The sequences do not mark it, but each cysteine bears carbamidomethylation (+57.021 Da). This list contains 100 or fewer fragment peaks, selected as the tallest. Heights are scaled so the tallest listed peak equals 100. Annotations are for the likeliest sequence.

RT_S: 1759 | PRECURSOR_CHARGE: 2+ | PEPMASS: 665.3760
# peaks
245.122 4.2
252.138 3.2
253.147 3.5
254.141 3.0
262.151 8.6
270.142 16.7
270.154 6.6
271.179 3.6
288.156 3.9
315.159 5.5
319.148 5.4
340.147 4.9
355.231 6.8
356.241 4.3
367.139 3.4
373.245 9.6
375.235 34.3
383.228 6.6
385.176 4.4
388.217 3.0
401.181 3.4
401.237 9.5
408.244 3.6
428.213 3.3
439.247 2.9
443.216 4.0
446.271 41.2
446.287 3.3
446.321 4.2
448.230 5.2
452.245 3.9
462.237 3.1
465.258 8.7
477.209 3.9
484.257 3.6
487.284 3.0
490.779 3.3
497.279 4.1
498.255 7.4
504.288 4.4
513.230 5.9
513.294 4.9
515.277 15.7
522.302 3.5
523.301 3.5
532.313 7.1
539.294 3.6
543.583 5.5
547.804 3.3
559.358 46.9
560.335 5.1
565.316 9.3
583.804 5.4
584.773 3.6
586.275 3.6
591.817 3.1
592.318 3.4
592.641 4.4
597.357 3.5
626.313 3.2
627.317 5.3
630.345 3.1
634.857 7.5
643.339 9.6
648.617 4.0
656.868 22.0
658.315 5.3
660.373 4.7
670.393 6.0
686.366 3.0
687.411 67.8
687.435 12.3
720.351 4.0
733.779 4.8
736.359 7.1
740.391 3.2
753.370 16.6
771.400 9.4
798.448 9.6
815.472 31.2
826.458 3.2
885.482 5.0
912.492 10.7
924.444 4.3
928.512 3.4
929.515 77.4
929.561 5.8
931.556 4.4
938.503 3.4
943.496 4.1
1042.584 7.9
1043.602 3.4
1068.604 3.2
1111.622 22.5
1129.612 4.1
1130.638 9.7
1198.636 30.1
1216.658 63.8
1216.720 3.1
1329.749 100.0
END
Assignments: 245.122 = y2-NH3; 262.151 = y2; 270.142 = b3-H2O; 288.156 = b3; 373.245 = a4; 375.235 = y3; 383.228 = b4-H2O; 401.237 = b4; 408.244 = y7++; 446.271 = y4; 465.258 = y8++; 487.284 = a5; 497.279 = b5-H2O; 498.255 = b5-NH3; 513.294 = y9-NH3++; 515.277 = b5; 559.358 = y5; 565.316 = y10++; 626.313 = b6-NH3; 643.339 = b6; 656.868 = p-NH3++; 670.393 = y6-NH3; 687.411 = y6; 771.400 = b7; 798.448 = y7-NH3; 815.472 = y7; 912.492 = y8-NH3; 929.515 = y8; 938.503 = b9-NH3; 1042.584 = y9; 1068.604 = b10; 1111.622 = y10-H2O; 1129.612 = y10; 1198.636 = y11-H2O; 1216.658 = y11; 1329.749 = p
Match: ISSLNQQLALSR, probability 0.99
Mass error: -2.8 ppm | Matched intensity: 71% | Bond coverage: 10 of 11 | Taxon: Caulobacter vibrioides | Observed mass: 1328.737 Da | Termini: one end was not made by the enzyme | Stretches of unproven order: S11-R12

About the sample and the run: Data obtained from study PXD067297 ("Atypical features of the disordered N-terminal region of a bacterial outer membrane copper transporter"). The sample originates from Caulobacter vibrioides NA1000. Caulobacter vibrioides strains with mutated or truncated PcoB (outer membrane copper transporter) and PcoA were compared by proteomics of periplasmic/outer membrane fractions. The study asks how the PcoB N-terminal domain affects PcoA and PcoB abundance and stability. Sample details: strain: NA1000; medium: PYE. Digestion: trypsin. What were the spectra measured on? timsTOF Pro.